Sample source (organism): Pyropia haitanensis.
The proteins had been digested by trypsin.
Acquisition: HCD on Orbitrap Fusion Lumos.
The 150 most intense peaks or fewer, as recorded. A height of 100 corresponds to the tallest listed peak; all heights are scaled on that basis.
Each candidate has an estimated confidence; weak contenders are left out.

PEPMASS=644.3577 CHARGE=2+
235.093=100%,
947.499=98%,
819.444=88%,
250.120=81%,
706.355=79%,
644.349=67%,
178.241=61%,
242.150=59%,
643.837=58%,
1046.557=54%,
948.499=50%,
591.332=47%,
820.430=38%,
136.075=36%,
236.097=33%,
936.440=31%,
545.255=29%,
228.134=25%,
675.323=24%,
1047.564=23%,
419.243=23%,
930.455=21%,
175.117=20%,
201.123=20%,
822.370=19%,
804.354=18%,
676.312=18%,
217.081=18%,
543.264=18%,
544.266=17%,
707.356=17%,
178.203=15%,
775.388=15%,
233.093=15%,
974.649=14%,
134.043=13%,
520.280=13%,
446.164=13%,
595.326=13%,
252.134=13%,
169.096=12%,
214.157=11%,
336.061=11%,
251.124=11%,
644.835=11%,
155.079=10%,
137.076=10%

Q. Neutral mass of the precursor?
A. That works out to 1286.701 Da: (m/z − 1.00728) × 2.

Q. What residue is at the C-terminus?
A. Arginine, written R.

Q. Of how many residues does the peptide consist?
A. The peptide is 12 residues long.

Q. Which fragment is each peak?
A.
| m/z | ion |
|---|---|
| 175.117 | y1 +R |
| 419.243 | y3 +PF |
| 520.280 | y4 +T |
| 591.332 | y5 +A |
| 706.355 | y6 +D |
| 819.444 | y7 +I |
| 947.499 | y8 +Q |
| 1046.557 | y9 +V |
| 242.150 | b3 +GAI |
| 930.455 | y8-NH3 |
| 214.157 | a3 |
| 228.134 | internal VQ |
| 707.356 | y6 13C |
| 948.499 | y8 13C |
| 1047.564 | y9 13C |

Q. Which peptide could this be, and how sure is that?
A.
1. GAIVQIDATPFR	0.99

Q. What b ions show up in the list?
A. b3.